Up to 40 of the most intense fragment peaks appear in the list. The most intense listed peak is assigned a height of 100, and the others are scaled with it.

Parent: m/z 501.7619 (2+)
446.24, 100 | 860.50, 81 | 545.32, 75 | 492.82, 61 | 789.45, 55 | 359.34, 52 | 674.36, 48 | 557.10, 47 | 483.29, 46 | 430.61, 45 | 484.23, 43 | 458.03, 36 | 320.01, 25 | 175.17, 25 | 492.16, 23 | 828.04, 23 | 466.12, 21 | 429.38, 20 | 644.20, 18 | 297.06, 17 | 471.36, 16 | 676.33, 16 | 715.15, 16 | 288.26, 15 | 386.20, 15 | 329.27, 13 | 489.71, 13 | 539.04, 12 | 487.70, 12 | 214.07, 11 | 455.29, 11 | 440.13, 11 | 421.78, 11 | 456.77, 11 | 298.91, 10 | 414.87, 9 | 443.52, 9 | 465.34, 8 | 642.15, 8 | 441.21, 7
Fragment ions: 175.17 y1 +R; 288.26 y2 +L; 359.34 y3 +A; 446.24 y4 +S; 545.32 y5 +V; 674.36 y6 +E; 789.45 y7 +D; 860.50 y8 +A; 430.61 y8++; 214.07 b3 +AAA; 329.27 b4 +D; 458.03 b5 +E; 557.10 b6 +V; 644.20 b7 +S; 715.15 b8 +A; 440.13 b5-H2O; 492.82 precursor-H2O++
Candidates, best first: {"AAADEVSALR": "very high"}
Mods: none
Monoisotopic mass: 1001.5142 Da
Error: -4.9 ppm
Matched intensity: 65%
Bonds covered: 8 of 9
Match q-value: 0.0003
Protein match: Expressed protein (LOC_Os12g34500, Q2QPH0)
Residues: 106-115
Measured neutral mass: 1001.509 Da
Order not fixed by the main ion series: none

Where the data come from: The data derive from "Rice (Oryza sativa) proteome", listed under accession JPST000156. The biological source of the sample is Oryza sativa. Sample conditions: material: undifferentiated cultured cells; extract: tryptic digest; fraction: IEF fraction 1. Digestion was done with trypsin. Source instrument: LTQ Orbitrap. MS2 resolution: low (0.5 m/z tolerance).